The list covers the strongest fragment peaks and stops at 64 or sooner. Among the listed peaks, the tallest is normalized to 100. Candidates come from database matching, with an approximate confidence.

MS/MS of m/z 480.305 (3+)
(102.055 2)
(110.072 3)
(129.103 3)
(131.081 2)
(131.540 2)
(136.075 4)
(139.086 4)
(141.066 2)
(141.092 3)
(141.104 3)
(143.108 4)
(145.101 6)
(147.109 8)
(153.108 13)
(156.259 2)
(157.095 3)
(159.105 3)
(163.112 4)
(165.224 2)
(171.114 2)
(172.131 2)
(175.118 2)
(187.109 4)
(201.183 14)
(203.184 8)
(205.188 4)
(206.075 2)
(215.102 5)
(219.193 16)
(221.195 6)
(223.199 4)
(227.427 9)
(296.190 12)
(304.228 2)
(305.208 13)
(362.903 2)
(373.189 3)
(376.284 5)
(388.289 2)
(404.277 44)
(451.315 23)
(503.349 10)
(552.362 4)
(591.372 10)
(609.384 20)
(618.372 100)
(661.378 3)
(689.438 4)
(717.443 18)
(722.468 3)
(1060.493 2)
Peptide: (+304.21)-VVDVIGTK(+304.21)
Certainty: confident
PTMs: an iTRAQ 8-plex tag on the N-terminus and an iTRAQ 8-plex tag on K8
Calculated mass: 1437.9016 Da
Matched intensity: 62%
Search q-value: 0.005
Measured neutral mass: 1437.893 Da
Matched peaks:
171.114 → IG internal
215.102 → VD internal
296.190 → y3-H2O++
305.208 → cleaved tag
376.284 → a1
404.277 → b1
451.315 → y1
503.349 → b2
552.362 → y2
591.372 → y3-H2O
609.384 → y3
618.372 → b3
717.443 → b4
722.468 → y4

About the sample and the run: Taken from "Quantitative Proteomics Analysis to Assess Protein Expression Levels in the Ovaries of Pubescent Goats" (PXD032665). The sample comes from Capra hircus. The enzyme used for digestion was trypsin. Recorded on Q Exactive HF.